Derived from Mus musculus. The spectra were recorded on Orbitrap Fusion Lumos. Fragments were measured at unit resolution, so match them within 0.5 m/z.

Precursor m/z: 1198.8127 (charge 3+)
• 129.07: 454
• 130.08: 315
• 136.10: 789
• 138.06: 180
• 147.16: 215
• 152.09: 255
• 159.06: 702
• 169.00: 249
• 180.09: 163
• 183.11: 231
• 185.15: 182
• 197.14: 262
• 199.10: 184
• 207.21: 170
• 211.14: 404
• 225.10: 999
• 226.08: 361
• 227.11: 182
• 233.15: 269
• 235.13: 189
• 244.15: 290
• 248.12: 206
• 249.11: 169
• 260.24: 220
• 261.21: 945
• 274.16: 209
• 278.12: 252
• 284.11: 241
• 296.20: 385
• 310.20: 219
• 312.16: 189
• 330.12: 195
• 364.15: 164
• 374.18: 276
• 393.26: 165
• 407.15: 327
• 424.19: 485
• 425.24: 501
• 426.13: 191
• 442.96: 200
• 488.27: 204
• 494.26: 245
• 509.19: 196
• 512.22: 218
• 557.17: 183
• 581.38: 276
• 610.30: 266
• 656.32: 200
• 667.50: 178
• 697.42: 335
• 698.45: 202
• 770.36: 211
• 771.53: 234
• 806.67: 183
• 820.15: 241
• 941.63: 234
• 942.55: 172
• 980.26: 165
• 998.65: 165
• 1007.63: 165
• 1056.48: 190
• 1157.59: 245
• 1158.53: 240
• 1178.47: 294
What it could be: no reliable match